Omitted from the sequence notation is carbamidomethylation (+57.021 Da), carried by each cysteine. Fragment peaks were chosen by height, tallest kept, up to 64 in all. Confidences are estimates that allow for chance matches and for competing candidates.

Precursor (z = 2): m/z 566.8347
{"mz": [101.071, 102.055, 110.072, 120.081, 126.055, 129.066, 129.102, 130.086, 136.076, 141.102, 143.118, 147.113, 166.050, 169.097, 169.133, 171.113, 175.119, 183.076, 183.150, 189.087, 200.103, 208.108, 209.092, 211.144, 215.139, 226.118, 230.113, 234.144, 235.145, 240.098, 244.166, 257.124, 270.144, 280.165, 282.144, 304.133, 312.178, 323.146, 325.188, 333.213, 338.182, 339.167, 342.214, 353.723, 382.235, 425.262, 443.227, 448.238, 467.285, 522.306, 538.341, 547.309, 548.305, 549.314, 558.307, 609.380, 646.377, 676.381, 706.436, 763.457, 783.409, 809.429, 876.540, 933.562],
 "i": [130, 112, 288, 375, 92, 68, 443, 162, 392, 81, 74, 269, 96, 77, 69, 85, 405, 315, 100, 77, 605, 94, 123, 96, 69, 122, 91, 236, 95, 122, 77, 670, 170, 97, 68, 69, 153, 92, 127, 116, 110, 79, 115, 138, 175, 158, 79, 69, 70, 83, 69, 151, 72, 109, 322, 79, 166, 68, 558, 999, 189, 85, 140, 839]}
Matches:
1) AQGLGPALLHR (confidence 99%)
Modified residues: none; Elemental formula: C50H85N17O13; Precursor error: +3.2 ppm; Backbone bonds with an ion: 9 of 10; Source protein: Mitogen-activated protein kinase kinase kinase 6 (MAP3K6, O95382); Residues: 1068-1078; Taxon: Homo sapiens; Precursor neutral mass: 1131.655 Da; Order not fixed by the main ion series: A1-Q2
What each peak is: imm(Q) (101.071) | imm(H) (110.072) | int PA-CO (141.102) | int GL-CO (143.118) | int PA (169.097) | int GL (171.113) | y1 (175.119) | b2-NH3 (183.076) | b2 (200.103) | int GPA (226.118) | b3-NH3 (240.098) | b3 (257.124) | y2 (312.178) | int GLGP (325.188) | y6++ (353.723) | y7++ (382.235) | y3 (425.262) | y9++ (467.285) | y4 (538.341) | y5 (609.380) | y6 (706.436) | y7 (763.457) | y8 (876.540) | y9 (933.562)

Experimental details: The sample was prepared from Homo sapiens. Recorded for this sample: tag: FLAG. The enzyme used for digestion was trypsin. Acquired with HCD fragmentation.